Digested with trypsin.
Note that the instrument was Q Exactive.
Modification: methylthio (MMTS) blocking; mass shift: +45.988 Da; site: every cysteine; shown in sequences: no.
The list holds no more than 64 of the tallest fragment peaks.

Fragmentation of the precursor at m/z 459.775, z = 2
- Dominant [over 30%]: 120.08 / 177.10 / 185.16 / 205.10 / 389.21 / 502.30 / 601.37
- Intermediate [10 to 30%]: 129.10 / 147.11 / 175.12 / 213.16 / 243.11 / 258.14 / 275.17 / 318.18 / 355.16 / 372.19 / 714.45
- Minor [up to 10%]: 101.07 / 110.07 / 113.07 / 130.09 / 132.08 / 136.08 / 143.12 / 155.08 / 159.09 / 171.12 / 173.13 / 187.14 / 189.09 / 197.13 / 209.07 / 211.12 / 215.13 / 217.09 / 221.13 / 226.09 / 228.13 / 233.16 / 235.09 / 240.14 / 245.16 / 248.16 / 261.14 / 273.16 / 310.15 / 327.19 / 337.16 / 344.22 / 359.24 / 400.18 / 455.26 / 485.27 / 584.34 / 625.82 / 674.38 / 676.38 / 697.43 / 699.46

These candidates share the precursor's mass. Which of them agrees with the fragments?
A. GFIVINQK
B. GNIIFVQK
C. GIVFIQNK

A. Matching b and y ions: 8 for A, 2 for B and 3 for C.

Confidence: 0.99
Assignments: 147.11 is y1+ | 275.17 is y2+ | 389.21 is y3+ | 502.30 is y4+ | 601.37 is y5+ | 714.45 is y6+ | 205.10 is b2+ | 318.18 is b3+ | 130.09 is y1-NH3+ | 258.14 is y2-NH3+ | 372.19 is y3-NH3+ | 485.27 is y4-NH3+ | 584.34 is y5-NH3+ | 697.43 is y6-NH3+ | 177.10 is a2+ | 213.16 is internal-IV | 228.13 is internal-IN | 243.11 is internal-NQ | 455.26 is internal-VINQ | 120.08 is imm F